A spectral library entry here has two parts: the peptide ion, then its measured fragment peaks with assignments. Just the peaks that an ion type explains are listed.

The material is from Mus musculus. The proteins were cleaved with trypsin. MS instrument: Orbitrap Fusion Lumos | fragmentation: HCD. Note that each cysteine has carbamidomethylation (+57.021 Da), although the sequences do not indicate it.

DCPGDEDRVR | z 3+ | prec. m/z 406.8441
127.086	2	int. PG-CO
133.043	2	Imm-C(cam)
155.081	4	int. PG
158.091	2	y1-NH3
175.118	23	y1
215.647	10	y3 2+
248.069	7	a2
270.108	5	int. PGD
273.161	8	y4 2+
274.186	6	y2
276.064	8	b2
315.157	5	y8 3+
328.676	5	y5-H2O 2+
329.174	4	y5-NH3 2+
337.682	25	y5 2+
395.196	4	y6 2+
413.260	3	y3-NH3
423.707	25	y7 2+
430.290	7	y3
463.229	5	y8-H2O 2+
463.721	13	y8-NH3 2+
472.233	100	y8 2+
514.176	6	int. PGDED
528.290	4	y4-NH3
657.332	5	y5-NH3
670.282	6	int. PGDEDR
772.360	4	y6-NH3
828.395	3	y7-H2O
829.382	16	y7-NH3
Match confidence: 99%

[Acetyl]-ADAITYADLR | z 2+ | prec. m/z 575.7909
136.075	8	Imm-Y
175.119	14	y1
187.071	4	int. DA
187.144	4	int. IT-CO
215.139	13	int. IT
229.082	39	b2
272.124	28	a3
288.203	65	y2
300.119	77	b3
403.233	6	y3
413.203	8	b4
474.267	9	y4
496.240	10	b5-H2O
637.331	25	y5
738.379	100	y6
851.463	30	y7
Match confidence: 99%

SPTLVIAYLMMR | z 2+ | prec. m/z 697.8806
136.075	4	Imm-Y
157.096	13	a2
171.112	2	int. PT-CO
175.118	7	y1
181.096	5	int. PT-H2O
185.091	11	b2
187.143	5	int. TL-CO
197.128	4	int. TL-H2O
199.107	5	int. PT
213.158	2	int. LV
215.138	8	int. TL
258.143	2	a3
268.129	22	b3-H2O
286.139	19	b3
289.132	4	y2-NH3
294.180	6	int. PTL-H2O
296.196	4	int. TLV-H2O
312.191	5	int. PTL
314.206	3	int. TLV
371.229	9	a4
381.213	21	b4-H2O
399.223	22	b4
437.202	6	y3
447.263	3	int. VIAY
470.296	9	a5
480.281	6	b5-H2O
498.292	16	b5
550.284	8	y4
682.412	2	b7
713.347	22	y5
784.386	52	y6
897.470	100	y7
996.538	71	y8
1109.618	18	y9
1210.675	17	y10
Match confidence: 99%

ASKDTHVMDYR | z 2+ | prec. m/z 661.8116
158.092	3	y1-NH3
175.118	11	y1
216.135	5	int. SK
244.129	4	int. KD
338.182	100	y2
384.188	4	b4-H2O
402.201	9	b4
453.207	6	y3
503.252	5	b5
582.777	9	y9 2+
584.252	18	y4
612.307	7	a6
626.288	4	y10 2+
626.793	4	y10 2+ isotope
640.304	5	b6
652.807	11	p-H2O 2+
683.320	15	y5
721.356	5	b7-H2O
739.371	8	b7
820.379	15	y6
921.424	18	y7
967.429	5	b9-H2O
985.440	28	b9
1036.449	16	y8
Match confidence: 99%

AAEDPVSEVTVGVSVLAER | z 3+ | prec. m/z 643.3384
129.101	8	int. VG-CO
143.080	20	b2
157.096	4	int. VG
159.112	5	int. VS-CO
169.132	10	int. PV-CO
175.117	18	y1
187.106	5	int. VS
197.127	8	int. PV
201.087	4	int. AE
245.075	7	int. ED
272.123	5	b3
287.134	5	y2-NH3
304.162	6	y2
316.112	4	int. AED
358.171	4	y3-NH3
375.197	26	y3
387.150	14	b4
399.188	4	int. DPVS
413.202	9	int. PVSE
488.282	52	y4
512.269	10	int. PVSEV
555.275	4	a6
583.275	13	b6
587.351	26	y5
670.304	6	b7
674.383	80	y6
773.452	26	y7
799.349	16	b8
820.432	36	y16-NH3 2+
830.475	100	y8
898.419	10	b9
929.545	19	y9
981.457	14	b10-H2O
999.467	10	b10
1030.595	16	y10
1155.562	7	b12
Match confidence: 99%